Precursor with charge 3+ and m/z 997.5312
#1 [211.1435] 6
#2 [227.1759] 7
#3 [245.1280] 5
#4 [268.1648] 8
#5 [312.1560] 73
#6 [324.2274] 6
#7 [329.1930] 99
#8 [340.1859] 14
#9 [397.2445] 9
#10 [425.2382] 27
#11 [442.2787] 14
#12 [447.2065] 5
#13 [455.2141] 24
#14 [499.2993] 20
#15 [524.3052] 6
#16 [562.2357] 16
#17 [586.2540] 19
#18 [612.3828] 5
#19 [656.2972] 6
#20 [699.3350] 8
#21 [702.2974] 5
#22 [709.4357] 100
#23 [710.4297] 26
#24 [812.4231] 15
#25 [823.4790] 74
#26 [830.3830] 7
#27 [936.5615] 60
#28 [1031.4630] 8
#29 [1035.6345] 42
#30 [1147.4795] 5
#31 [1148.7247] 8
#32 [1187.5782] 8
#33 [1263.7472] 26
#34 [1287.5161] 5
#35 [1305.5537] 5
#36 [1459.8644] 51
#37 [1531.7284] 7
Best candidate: ILPIEDMPFMADGTPVDIVLNPLGIPGR [99%]
Molecular formula: C136H220N32O39S2
Precursor error: +2.0 ppm
Bond coverage: 15 of 27
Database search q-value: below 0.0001
Precursor neutral mass: 2989.572 Da
Order not fixed by the main ion series: I4-M7, P8-M10, A11-T14, P15-V16, P26-R28
Interpreted peaks:
#1 [211.1435] 6 "int. LP"
#2 [227.1759] 7 "b2"
#3 [245.1280] 5 "int. PF"
#4 [268.1648] 8 "int. PLG"
#5 [312.1560] 73 "int. PVD"
#6 [324.2274] 6 "b3"
#7 [329.1930] 99 "y3"
#8 [340.1859] 14 "int. PIE"
#9 [397.2445] 9 "unassigned"
#10 [425.2382] 27 "int. PVDI"
#11 [442.2787] 14 "y4"
#12 [447.2065] 5 "int. PFMA"
#13 [455.2141] 24 "int. PIED"
#14 [499.2993] 20 "y5"
#15 [524.3052] 6 "int. PVDIV"
#16 [562.2357] 16 "int. PFMAD"
#17 [586.2540] 19 "int. PIEDM"
#18 [612.3828] 5 "y6"
#19 [656.2972] 6 "unassigned"
#20 [699.3350] 8 "unassigned"
#21 [702.2974] 5 "unassigned"
#22 [709.4357] 100 "y7"
#23 [710.4297] 26 "unassigned"
#24 [812.4231] 15 "b7"
#25 [823.4790] 74 "y8"
#26 [830.3830] 7 "unassigned"
#27 [936.5615] 60 "y9"
#28 [1031.4630] 8 "unassigned"
#29 [1035.6345] 42 "y10"
#30 [1147.4795] 5 "unassigned"
#31 [1148.7247] 8 "y11"
#32 [1187.5782] 8 "b10"
#33 [1263.7472] 26 "y12"
#34 [1287.5161] 5 "unassigned"
#35 [1305.5537] 5 "unassigned"
#36 [1459.8644] 51 "y14"
#37 [1531.7284] 7 "b14"

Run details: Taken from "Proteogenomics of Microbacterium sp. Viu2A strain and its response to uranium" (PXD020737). Organism of origin: Microbacterium sp. Sample details: strain: Viu2A. Digestion enzyme: trypsin. Tandem mass spectra were obtained on Q Exactive HF.